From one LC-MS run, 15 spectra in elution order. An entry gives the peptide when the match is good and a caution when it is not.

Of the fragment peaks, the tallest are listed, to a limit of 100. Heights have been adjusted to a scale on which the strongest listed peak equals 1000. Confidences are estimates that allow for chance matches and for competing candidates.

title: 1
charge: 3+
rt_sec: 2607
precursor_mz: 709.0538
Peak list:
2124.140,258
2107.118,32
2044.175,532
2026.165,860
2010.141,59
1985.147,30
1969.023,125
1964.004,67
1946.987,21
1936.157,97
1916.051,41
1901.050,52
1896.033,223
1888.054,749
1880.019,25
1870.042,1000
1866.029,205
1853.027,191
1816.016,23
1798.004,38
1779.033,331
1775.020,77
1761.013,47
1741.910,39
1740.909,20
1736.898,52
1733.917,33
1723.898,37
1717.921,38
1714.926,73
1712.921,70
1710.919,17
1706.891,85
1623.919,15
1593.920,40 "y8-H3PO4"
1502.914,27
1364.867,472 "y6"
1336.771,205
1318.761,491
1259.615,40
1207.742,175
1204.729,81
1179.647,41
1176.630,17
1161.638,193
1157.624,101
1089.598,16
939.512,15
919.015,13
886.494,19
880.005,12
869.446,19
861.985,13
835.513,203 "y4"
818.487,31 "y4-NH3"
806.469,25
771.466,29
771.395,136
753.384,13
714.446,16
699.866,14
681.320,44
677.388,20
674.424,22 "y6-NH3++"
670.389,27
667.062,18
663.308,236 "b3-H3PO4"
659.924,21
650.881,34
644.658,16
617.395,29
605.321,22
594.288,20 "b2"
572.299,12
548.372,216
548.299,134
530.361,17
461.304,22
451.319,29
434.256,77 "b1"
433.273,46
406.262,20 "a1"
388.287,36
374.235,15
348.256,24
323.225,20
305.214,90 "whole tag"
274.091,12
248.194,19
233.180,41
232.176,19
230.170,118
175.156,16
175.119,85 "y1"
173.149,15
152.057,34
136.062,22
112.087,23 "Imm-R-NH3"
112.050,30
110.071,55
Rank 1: [TMTpro]-EC[Carbamidomethyl]S[Phospho]PK[TMTpro]PMK[TMTpro]R
Confidence: 90%
Intensity explained: 13%; Order not shown by the fragments: P4-K5, P6-K8

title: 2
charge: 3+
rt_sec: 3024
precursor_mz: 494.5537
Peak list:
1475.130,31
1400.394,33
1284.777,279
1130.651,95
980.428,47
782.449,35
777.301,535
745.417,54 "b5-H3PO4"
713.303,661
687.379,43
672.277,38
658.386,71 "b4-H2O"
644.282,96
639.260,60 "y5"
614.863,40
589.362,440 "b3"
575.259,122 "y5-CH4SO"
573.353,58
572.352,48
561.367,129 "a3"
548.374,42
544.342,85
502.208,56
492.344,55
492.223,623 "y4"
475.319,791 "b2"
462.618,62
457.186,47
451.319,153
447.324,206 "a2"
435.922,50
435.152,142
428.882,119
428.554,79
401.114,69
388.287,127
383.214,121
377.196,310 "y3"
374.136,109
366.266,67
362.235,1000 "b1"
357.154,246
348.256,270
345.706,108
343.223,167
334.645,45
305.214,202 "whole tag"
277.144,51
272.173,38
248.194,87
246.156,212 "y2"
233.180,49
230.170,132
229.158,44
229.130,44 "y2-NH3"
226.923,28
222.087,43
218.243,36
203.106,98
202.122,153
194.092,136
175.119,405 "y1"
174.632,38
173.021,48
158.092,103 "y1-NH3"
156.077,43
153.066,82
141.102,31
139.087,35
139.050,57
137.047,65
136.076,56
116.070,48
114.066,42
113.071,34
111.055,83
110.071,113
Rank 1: [TMTpro]-GLNSS[Phospho]M[Oxidation]DMAR
Confidence: 55%
Other possibilities: [TMTpro]-GLNS[Phospho]SM[Oxidation]DMAR - 45%

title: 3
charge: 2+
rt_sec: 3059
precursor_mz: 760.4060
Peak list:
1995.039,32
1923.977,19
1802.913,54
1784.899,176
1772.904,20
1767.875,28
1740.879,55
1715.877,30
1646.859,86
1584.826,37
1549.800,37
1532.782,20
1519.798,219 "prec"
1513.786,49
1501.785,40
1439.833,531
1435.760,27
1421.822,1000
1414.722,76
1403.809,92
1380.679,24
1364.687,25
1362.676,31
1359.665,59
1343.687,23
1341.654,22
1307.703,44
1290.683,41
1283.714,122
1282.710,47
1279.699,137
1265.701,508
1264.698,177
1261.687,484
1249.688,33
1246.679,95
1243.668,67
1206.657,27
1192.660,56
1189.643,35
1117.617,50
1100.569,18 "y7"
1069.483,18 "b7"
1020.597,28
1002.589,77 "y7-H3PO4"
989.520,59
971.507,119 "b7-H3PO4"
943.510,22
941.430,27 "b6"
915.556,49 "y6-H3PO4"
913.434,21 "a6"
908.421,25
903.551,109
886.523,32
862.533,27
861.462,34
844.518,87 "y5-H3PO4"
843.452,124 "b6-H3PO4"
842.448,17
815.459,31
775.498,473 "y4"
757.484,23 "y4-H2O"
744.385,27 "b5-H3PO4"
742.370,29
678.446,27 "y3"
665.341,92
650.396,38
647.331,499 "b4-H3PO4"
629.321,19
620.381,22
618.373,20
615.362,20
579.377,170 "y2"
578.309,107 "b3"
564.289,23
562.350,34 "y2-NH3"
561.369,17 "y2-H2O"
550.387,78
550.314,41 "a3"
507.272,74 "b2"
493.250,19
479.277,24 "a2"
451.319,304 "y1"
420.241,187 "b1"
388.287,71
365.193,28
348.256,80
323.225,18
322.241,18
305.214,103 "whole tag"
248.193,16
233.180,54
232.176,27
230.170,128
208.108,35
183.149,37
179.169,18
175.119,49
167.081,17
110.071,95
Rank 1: [TMTpro]-DSAS[Phospho]PVQK[TMTpro]
Confidence: 99%
Intensity explained: 33%; Order not shown by the fragments: none

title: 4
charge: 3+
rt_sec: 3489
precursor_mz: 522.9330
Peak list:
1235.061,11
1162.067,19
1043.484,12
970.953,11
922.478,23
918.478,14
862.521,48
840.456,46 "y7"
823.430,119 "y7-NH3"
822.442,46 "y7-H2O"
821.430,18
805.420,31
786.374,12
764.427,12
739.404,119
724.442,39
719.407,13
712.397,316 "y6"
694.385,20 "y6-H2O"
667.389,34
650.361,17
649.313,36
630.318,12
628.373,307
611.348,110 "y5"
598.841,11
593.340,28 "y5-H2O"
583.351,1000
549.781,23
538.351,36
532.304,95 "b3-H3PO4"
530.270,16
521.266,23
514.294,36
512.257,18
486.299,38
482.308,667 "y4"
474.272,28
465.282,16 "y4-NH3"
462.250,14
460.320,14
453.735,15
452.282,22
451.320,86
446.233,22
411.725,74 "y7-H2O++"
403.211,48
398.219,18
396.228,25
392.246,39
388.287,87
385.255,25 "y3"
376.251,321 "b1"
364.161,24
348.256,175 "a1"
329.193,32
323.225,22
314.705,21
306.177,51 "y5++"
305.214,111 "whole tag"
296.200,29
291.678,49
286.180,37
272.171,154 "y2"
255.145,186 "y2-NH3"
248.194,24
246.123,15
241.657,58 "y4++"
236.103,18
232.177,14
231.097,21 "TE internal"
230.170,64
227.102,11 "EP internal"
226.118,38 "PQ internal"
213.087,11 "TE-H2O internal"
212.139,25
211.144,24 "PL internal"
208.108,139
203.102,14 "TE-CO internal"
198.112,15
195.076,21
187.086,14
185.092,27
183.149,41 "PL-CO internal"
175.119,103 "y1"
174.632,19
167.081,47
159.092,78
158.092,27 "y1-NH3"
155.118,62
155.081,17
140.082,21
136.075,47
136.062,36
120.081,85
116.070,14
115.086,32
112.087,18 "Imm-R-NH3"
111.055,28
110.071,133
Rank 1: [TMTpro]-ASS[Phospho]PQTEPLPR
Confidence: 70%
Other possibilities: [TMTpro]-AS[Phospho]SPQTEPLPR - 30%

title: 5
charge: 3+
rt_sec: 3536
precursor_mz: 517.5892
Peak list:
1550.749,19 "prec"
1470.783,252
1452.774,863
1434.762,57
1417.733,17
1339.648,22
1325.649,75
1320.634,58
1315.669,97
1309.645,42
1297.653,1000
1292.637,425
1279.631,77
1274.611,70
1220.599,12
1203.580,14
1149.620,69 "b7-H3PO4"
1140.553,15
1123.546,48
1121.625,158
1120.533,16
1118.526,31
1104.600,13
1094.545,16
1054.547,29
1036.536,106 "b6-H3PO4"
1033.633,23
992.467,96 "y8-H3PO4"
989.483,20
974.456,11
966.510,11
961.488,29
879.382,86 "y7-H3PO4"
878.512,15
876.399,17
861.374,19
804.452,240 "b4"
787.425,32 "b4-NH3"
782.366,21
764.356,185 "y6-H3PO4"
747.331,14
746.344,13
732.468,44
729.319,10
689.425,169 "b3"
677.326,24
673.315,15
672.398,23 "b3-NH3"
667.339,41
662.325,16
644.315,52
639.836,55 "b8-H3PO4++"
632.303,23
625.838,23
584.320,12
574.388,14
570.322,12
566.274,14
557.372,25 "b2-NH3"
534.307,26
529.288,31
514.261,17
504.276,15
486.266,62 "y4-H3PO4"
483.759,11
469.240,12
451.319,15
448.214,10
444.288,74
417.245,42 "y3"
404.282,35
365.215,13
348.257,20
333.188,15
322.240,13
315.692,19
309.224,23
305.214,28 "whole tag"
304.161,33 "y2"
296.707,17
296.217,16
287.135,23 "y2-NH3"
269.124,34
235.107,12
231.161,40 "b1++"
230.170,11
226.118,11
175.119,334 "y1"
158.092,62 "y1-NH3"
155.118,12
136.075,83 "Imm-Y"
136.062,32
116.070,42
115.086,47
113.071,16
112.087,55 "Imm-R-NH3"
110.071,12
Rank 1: [TMTpro]-RLDDYS[Phospho]LER
Confidence: 99%
Intensity explained: 29%; Order not shown by the fragments: L2-D3, Y5-S6

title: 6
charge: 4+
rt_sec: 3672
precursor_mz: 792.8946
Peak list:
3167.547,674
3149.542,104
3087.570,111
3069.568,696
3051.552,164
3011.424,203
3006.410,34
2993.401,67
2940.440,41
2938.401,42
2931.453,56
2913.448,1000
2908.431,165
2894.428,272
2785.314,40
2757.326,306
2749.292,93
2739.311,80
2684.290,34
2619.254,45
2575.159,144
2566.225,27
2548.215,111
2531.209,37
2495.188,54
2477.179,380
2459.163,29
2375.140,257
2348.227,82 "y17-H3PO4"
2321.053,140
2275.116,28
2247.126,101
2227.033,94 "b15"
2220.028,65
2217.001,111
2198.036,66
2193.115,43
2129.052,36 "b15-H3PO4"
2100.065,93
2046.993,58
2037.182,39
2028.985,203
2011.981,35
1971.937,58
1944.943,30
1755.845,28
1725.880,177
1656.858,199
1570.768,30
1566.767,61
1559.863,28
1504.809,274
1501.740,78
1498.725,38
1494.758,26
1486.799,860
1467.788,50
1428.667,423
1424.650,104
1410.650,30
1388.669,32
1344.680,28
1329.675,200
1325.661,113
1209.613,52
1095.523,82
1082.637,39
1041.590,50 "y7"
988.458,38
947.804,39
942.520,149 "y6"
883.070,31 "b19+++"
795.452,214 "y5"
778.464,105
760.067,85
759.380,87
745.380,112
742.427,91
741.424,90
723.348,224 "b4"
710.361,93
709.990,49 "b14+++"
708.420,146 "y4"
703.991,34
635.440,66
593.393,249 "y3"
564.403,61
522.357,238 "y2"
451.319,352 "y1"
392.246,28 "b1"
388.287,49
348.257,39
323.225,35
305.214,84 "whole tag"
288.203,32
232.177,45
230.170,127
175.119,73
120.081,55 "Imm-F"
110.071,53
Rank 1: [TMTpro]-SSEDS[Phospho]GSRK[TMTpro]DSSSEVFSDAAK[TMTpro]
Confidence: 35%
Other possibilities: [TMTpro]-SSEDSGSRK[TMTpro]DS[Phospho]SSEVFSDAAK[TMTpro] - 20%; [TMTpro]-SSEDSGS[Phospho]RK[TMTpro]DSSSEVFSDAAK[TMTpro] - 20%; [TMTpro]-SSEDSGSRK[TMTpro]DSSS[Phospho]EVFSDAAK[TMTpro] - 10%; anything else - 15%

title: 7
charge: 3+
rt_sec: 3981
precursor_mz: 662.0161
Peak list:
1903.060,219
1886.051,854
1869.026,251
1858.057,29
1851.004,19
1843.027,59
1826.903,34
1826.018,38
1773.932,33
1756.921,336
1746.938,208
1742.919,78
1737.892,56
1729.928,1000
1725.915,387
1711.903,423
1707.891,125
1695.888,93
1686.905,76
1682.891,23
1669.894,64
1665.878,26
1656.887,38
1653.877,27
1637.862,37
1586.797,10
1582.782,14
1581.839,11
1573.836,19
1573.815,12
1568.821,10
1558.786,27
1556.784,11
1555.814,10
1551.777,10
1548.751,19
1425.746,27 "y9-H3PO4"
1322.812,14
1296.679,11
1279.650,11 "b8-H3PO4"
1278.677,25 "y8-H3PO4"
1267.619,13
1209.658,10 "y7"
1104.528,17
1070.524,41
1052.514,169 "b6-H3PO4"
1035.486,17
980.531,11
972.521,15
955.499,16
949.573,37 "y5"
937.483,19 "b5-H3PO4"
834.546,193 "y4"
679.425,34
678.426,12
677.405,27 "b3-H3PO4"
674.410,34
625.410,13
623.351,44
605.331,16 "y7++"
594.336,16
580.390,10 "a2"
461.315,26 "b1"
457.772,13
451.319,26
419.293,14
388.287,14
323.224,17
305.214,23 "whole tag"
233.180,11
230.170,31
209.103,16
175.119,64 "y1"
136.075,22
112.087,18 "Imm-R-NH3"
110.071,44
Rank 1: [TMTpro]-RFS[Phospho]MEDLNK[TMTpro]R
Confidence: 90%
Intensity explained: 12%; Order not shown by the fragments: F2-S3, M4-E5, L7-K9

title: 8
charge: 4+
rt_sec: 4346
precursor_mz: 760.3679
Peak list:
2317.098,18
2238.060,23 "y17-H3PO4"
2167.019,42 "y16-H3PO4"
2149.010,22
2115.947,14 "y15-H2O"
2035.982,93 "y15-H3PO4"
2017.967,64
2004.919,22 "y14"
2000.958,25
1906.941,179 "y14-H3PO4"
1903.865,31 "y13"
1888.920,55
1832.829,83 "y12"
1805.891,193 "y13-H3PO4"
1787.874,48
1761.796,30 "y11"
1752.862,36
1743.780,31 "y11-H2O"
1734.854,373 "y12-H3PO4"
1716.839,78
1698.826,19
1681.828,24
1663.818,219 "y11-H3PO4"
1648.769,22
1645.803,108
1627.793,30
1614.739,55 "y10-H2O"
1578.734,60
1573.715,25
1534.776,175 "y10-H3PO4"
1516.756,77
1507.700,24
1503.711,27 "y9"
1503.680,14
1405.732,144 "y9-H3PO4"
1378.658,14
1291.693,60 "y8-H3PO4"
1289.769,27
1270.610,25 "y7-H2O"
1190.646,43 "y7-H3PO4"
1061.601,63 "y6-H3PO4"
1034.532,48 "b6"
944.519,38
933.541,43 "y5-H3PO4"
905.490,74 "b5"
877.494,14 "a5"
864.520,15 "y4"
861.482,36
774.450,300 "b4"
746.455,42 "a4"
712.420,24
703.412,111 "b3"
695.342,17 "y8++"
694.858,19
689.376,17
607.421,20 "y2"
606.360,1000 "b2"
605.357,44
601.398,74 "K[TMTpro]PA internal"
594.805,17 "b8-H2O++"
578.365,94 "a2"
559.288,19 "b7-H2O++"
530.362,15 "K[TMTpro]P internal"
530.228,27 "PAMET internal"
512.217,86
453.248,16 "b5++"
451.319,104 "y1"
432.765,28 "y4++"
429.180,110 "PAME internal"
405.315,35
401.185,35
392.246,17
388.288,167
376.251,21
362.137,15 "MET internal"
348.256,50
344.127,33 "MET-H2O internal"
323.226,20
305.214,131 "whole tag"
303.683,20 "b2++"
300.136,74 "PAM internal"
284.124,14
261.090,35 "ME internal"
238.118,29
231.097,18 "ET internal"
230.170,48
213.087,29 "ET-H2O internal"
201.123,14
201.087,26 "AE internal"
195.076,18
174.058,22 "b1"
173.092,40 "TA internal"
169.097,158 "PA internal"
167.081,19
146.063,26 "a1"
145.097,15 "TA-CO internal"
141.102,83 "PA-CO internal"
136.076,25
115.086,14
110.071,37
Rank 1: [Acetyl]-MK[TMTpro]PAMETAAEENTEQS[Phospho]QERK[TMTpro]
Confidence: 98%
Intensity explained: 75%; Order not shown by the fragments: T13-S16, Q17-E18

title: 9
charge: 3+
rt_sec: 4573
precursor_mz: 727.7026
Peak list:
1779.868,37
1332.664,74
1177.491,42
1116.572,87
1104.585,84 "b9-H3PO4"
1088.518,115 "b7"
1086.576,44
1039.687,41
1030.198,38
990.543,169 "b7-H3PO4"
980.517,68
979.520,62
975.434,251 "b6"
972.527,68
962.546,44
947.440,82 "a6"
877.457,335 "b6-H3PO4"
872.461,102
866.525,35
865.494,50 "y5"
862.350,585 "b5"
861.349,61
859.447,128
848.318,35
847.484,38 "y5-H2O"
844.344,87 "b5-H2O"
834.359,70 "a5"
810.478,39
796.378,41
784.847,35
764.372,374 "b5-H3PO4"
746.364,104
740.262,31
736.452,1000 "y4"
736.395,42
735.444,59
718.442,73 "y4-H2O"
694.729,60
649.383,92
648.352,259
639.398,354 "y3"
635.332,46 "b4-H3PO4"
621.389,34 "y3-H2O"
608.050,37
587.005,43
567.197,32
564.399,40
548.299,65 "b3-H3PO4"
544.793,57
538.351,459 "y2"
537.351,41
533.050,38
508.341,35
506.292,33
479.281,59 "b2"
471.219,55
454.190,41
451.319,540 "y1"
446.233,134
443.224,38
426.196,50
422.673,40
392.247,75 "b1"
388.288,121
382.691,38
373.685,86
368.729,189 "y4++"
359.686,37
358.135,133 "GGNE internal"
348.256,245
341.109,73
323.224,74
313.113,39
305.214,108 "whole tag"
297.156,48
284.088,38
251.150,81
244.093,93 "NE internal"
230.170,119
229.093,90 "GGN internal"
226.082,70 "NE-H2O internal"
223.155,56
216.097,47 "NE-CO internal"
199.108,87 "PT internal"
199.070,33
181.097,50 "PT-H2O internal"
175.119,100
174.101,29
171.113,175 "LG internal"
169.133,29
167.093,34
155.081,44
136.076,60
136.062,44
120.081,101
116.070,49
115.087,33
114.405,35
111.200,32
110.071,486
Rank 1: [TMTpro]-SSS[Phospho]SEILGGNEPTSK[TMTpro]
Confidence: 85%
Other possibilities: [TMTpro]-SSSS[Phospho]EILGGNEPTSK[TMTpro] - 10%
Intensity explained: 57%; Order not shown by the fragments: S3-E5, G8-N10

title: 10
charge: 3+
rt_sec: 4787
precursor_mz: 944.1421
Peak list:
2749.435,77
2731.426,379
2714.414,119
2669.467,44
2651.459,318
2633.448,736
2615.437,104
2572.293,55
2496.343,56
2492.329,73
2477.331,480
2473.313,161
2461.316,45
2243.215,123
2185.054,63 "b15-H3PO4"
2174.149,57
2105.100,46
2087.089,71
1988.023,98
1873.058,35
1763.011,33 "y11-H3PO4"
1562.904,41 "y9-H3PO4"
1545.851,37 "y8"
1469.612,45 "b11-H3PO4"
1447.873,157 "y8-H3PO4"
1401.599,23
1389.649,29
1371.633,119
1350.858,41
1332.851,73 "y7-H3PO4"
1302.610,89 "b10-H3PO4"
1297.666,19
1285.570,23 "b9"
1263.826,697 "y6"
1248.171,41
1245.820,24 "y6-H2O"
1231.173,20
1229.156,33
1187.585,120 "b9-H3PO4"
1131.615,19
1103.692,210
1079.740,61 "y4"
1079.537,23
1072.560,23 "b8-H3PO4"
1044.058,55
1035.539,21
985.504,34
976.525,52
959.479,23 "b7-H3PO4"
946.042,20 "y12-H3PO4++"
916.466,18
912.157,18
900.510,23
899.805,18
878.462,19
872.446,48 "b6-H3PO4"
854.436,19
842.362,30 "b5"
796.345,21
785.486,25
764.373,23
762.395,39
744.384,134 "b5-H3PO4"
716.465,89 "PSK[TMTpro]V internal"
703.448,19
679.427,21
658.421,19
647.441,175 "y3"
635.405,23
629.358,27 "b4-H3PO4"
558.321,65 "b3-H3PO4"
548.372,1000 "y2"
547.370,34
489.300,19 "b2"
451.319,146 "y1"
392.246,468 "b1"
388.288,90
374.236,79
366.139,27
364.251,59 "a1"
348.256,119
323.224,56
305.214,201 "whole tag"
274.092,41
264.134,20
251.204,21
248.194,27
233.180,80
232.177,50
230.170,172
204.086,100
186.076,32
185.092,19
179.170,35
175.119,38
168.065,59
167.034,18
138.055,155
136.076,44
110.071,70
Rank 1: [TMTpro]-SPS[Phospho]ADQSLDDS[Phospho]PSK[TMTpro]VPK[TMTpro]
Confidence: 98%
Intensity explained: 42%; Order not shown by the fragments: S3-D5, Q6-D9, D10-S11, P12-S13

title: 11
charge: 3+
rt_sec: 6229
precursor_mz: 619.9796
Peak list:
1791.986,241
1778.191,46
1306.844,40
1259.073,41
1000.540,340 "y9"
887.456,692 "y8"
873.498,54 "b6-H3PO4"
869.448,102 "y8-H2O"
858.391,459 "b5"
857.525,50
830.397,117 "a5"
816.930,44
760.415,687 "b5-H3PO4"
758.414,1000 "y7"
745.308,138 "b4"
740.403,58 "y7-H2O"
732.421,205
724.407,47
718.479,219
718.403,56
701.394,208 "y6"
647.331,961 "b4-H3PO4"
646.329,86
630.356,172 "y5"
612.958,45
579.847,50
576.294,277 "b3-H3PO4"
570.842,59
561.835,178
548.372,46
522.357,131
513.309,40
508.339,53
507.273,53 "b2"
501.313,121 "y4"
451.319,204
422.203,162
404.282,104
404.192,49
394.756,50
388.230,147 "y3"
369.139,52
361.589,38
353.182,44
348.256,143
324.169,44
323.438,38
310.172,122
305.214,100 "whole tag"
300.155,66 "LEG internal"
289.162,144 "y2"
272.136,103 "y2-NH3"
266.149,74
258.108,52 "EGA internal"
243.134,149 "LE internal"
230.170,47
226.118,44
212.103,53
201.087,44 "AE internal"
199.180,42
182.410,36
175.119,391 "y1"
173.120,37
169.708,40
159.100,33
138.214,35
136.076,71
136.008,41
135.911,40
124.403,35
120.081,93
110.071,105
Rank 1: [TMTpro]-SDS[Phospho]ALLEGAELVNR
Confidence: 98%
Intensity explained: 65%; Order not shown by the fragments: S1-D2, S3-A4

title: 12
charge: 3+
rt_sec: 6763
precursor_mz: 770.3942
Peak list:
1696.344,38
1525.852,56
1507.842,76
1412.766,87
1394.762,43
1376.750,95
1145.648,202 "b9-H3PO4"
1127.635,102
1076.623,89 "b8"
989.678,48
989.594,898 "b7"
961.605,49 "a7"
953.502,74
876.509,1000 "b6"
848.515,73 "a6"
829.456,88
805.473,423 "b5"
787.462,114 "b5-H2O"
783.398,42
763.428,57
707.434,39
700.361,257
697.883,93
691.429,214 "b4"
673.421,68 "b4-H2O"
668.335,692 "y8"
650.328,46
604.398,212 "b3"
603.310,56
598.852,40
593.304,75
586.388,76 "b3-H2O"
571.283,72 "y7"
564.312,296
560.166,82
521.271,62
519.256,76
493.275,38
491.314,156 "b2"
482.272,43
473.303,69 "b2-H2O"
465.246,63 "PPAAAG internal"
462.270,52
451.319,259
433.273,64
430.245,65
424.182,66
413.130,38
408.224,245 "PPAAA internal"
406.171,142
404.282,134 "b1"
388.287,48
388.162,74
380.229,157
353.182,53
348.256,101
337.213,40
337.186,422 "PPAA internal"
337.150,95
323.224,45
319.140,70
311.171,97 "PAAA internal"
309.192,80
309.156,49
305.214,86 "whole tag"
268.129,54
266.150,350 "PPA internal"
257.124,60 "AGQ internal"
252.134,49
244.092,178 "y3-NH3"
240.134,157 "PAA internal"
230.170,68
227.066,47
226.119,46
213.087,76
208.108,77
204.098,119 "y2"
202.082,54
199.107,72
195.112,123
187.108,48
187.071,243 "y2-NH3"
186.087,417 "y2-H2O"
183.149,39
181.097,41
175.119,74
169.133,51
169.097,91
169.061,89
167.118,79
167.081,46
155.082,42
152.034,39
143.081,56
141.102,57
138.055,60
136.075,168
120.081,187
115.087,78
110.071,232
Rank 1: [TMTpro]-VSLSNALSS[Phospho]PTSLPPAAAGQG
Confidence: 90%
Other possibilities: [TMTpro]-VSLSNALSSPTS[Phospho]LPPAAAGQG - 5%
Intensity explained: 55%; Order not shown by the fragments: S9-L13, P15-G19, Q20-G21

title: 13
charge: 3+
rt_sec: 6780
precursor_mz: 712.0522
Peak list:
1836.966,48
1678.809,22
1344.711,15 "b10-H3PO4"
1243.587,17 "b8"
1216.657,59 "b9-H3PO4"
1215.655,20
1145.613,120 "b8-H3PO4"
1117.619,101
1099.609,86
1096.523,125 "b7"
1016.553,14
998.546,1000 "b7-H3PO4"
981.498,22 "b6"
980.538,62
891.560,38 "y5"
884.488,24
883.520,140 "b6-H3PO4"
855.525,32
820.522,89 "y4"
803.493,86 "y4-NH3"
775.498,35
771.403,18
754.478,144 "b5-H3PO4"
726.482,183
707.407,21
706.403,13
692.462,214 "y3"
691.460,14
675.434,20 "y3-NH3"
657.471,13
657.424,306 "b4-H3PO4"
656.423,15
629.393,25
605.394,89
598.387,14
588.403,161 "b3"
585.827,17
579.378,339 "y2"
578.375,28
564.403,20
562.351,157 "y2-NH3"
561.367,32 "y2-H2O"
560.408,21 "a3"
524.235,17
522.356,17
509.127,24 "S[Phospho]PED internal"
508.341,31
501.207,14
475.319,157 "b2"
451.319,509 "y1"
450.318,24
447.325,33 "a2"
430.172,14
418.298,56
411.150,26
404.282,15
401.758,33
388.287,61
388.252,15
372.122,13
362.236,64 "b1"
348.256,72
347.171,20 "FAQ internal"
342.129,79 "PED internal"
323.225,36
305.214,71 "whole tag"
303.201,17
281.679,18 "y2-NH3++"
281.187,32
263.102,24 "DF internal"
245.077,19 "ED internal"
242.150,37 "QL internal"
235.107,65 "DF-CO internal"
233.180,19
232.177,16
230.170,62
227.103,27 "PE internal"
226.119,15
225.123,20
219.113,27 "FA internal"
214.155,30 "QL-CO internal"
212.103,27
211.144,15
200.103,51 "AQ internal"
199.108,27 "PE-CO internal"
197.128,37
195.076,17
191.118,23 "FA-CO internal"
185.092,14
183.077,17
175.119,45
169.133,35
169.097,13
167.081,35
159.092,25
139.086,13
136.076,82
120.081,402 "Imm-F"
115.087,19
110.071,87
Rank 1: [TMTpro]-GLIS[Phospho]PEDFAQLQK[TMTpro]
Confidence: 99%
Intensity explained: 70%; Order not shown by the fragments: S4-E6

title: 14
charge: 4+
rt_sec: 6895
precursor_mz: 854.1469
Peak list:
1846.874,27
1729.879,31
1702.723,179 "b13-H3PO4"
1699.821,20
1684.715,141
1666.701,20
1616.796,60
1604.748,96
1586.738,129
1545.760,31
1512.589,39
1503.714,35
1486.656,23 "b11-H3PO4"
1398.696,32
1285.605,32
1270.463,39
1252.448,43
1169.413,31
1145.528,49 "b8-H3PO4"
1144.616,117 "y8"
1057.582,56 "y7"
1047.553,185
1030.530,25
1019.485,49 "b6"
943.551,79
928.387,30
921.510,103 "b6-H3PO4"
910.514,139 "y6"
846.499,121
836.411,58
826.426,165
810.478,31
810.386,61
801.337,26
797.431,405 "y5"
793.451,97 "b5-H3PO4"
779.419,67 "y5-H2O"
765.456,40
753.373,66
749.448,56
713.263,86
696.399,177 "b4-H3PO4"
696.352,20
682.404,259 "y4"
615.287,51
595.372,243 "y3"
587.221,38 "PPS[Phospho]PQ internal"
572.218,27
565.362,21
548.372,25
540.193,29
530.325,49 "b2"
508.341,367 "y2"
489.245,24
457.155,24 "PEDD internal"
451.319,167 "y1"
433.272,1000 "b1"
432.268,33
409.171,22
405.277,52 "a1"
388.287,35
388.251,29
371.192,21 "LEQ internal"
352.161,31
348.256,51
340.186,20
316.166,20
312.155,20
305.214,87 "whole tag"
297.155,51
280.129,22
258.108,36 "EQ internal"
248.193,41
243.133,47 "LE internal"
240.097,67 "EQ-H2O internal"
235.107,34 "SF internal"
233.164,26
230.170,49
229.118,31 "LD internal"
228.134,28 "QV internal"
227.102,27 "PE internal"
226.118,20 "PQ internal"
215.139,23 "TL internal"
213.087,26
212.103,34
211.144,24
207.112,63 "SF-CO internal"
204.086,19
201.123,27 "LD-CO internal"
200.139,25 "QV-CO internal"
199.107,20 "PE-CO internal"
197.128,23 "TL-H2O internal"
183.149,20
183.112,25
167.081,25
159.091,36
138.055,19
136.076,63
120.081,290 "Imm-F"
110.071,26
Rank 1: [TMTpro]-QPPS[Phospho]PQGS[Phospho]PEDDTLEQVSFLDSSGK[TMTpro]
Confidence: 99%
Intensity explained: 62%; Order not shown by the fragments: P3-Q6, G7-V17

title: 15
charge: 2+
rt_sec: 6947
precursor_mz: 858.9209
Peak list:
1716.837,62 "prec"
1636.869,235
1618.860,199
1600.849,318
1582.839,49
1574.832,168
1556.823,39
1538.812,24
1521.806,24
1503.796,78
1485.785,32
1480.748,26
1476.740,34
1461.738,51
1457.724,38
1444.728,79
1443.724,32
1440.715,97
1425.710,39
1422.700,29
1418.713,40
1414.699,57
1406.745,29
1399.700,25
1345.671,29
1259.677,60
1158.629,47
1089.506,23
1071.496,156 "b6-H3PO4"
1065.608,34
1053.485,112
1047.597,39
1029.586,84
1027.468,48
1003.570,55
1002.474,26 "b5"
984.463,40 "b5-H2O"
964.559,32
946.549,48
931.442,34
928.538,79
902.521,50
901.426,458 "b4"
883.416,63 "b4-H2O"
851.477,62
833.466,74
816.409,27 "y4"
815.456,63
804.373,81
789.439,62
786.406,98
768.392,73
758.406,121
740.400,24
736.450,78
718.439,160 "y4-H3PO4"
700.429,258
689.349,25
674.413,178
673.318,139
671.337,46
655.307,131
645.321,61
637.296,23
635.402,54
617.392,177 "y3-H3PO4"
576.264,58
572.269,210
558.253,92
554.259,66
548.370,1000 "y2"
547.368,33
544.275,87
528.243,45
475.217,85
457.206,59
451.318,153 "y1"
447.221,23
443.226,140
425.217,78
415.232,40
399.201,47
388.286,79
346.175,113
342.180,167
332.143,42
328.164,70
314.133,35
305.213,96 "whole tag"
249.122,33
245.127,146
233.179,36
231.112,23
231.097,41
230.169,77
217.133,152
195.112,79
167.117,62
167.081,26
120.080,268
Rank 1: [TMTpro]-S[Phospho]RSWTS[Phospho]PK[TMTpro]
Confidence: 55%
Other possibilities: [TMTpro]-S[Phospho]RS[Phospho]WTSPK[TMTpro] - 25%; [TMTpro]-SRS[Phospho]WTS[Phospho]PK[TMTpro] - 10%; [TMTpro]-S[Phospho]RSWT[Phospho]SPK[TMTpro] - 5%

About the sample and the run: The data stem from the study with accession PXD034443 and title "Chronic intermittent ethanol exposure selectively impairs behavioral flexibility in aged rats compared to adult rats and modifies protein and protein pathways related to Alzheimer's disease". The biological material was derived from Rattus norvegicus. Recorded for this sample: material: hippocampus; time: aged (70 weeks old at start); extract: phosphopeptide enrichment; tmt mix: ethanol gavage and water gavage rats; fraction: 4. Peptides were generated by digestion with trypsin. Acquisition was done on Q Exactive HF.